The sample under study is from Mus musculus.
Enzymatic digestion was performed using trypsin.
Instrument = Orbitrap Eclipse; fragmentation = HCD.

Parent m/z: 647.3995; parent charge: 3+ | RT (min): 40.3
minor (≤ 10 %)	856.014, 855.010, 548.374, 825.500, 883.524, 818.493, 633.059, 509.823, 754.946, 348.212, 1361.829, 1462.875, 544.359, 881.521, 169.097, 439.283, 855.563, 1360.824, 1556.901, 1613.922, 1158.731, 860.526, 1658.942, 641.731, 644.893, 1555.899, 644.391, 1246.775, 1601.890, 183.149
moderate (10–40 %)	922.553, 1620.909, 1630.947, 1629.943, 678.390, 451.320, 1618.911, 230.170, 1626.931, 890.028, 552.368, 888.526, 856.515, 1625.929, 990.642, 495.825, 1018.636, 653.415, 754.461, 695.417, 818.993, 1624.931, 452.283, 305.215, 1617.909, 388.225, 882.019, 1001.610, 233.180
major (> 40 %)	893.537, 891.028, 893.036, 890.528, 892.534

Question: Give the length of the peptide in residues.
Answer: 12 residues long.

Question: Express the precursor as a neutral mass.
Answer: 1939.177 Da, where the mass equals 3 times (m/z − 1.00728).

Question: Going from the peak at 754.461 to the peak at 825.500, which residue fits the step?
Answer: Measured gap 71.039 versus residue mass 71.037: a match to alanine (A).

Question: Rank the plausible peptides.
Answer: [+304.2071]-FSRPLLPATTTK[+304.2071] (99%)

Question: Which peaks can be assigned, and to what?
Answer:
305.22,intact tag
348.21,b3^2+
388.23,b4-NH3^2+
451.32,y1
452.28,b1
509.82,b6^2+
552.37,y2
644.39,b9^2+
644.89,b9^2+ M+1
653.42,y3
678.39,b3-NH3
695.42,b3
754.46,y4
825.50,y5
888.53,b5-NH3
922.55,y6
990.64,a6
1001.61,b6-NH3
1018.64,b6

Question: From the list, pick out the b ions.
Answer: b1, b3, b6 and b9.